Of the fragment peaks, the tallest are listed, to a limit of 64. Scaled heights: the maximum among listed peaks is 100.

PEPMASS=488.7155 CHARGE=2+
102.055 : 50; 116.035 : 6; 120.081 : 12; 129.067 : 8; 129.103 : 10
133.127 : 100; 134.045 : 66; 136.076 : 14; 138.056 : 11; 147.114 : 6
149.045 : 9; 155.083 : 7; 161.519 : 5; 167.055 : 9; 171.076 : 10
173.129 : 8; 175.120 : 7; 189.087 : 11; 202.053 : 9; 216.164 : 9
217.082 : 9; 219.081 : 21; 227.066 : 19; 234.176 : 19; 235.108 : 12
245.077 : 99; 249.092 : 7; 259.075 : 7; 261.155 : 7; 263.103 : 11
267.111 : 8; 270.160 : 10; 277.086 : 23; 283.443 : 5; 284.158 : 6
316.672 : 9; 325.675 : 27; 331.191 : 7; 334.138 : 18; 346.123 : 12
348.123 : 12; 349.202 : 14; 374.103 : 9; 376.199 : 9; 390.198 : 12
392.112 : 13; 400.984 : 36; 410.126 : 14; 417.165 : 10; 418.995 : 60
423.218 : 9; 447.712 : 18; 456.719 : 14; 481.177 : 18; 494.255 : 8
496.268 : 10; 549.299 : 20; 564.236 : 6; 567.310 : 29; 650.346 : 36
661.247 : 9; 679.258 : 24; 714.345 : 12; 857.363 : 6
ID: TK[Label:2H(4)]DFAM[Oxidation]ED (near certain)
PTMs: a SILAC label on K2 and oxidation on M6; Precursor error: +0.7 ppm; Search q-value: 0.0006; Neutral mass: 975.416 Da; Residues whose order the peaks leave open: T1-K2
Fragment ions:
* 134.05 = y1 +D
* 410.13 = y3 +M[Oxidation]E
* 234.18 = b2 +TK[Label:2H(4)]
* 349.20 = b3 +D
* 496.27 = b4 +F
* 567.31 = b5 +A
* 284.16 = b5++
* 714.35 = b6 +M[Oxidation]
* 116.04 = y1-H2O
* 245.08 = y2-H2O
* 346.12 = y3-CH4SO
* 392.11 = y3-H2O
* 417.17 = y4-CH4SO
* 679.26 = y6-CH4SO
* 857.36 = y7-H2O
* 216.16 = b2-H2O
* 331.19 = b3-H2O
* 549.30 = b5-H2O
* 650.35 = b6-CH4SO
* 456.72 = parent-CH4SO++
* 334.14 = DFA internal
* 348.12 = AM[Oxidation]E internal
* 481.18 = DFAM[Oxidation] internal
* 102.06 = immonium E
* 120.08 = immonium F

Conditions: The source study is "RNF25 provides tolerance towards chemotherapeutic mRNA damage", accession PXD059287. The sample analysed here came from Homo sapiens. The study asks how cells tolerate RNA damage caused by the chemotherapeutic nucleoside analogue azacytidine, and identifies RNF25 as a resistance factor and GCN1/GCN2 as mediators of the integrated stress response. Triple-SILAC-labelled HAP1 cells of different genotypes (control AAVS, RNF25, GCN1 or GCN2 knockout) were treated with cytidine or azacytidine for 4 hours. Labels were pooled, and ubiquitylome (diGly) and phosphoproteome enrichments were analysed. Proteolytic enzyme: trypsin. Which instrument and fragmentation? Q Exactive Plus and HCD.